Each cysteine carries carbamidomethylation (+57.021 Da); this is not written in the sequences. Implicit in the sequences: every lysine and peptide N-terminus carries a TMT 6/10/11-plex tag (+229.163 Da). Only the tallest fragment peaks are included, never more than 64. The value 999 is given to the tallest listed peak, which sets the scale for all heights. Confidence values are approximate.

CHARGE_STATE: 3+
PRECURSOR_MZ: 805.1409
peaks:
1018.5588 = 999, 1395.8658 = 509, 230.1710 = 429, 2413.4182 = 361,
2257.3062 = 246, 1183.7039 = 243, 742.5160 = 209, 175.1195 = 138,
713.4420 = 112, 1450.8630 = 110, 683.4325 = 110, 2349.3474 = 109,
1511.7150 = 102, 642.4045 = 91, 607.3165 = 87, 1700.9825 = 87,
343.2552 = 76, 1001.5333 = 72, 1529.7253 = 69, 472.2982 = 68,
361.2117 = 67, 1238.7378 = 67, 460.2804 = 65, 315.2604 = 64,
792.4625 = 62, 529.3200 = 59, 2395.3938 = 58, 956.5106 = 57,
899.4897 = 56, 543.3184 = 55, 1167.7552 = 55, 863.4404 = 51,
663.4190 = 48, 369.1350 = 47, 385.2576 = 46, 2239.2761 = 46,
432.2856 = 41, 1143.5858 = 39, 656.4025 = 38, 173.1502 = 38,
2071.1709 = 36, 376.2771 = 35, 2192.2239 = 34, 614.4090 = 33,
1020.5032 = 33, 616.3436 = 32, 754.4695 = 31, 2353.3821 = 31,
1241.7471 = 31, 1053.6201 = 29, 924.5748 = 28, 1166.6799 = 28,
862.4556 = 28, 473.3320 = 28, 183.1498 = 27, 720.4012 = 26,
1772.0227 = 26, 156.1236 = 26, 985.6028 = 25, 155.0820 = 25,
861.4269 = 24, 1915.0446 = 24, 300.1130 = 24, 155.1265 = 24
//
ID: IEGLAPKLDPEEMKR, 99%
PTMs: only the fixed ones
Elemental formula: C99[13C]12H188N23[15N]3O30S
Calculated monoisotopic mass: 2412.4019 Da
Bonds covered: 10 of 14
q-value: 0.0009
Protein match: Mitochondrial import receptor subunit TOM5 homolog (TOMM5, Q8N4H5)
Residues: 4-18
Organism: Homo sapiens
Measured neutral mass: 2412.401 Da
Residues the ladder does not order: P6-K7, L8-D9, P10-E11, M13-K14
Annotated peaks:
mz,ion
175.12,y1
663.42,y3
792.46,y4
1018.56,y6
1700.98,y10
1772.02,y11
2071.17,y14
343.26,b1
472.30,b2
529.32,b3
642.40,b4
713.44,b5
1167.76,b7
1395.87,b9
1001.53,y6-NH3
315.26,a1
614.41,a4
2413.42,precursor
683.43,int(PKLD)
230.17,intact tag

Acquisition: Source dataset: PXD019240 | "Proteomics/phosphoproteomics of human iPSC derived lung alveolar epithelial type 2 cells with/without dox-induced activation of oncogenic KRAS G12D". The sample under study is from Homo sapiens. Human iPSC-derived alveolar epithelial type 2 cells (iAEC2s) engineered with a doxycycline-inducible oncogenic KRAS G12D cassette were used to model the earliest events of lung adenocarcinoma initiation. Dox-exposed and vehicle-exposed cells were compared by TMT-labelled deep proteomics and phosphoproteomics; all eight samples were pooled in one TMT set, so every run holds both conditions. Sample details: strain: iPSC line with NKX2-1 GFP and SFTPC tdTomato reporters; material: iPSC-derived alveolar epithelial type 2 cells; genotype: doxycycline-inducible KRAS G12D in AAVS1; extract: whole proteome; tmt mix: doxycycline vs vehicle. The peptides come from proteins digested with trypsin. The spectra were recorded on Q Exactive HF-X. Where isotope peaks gave a fragment's charge, it was converted to its singly charged m/z.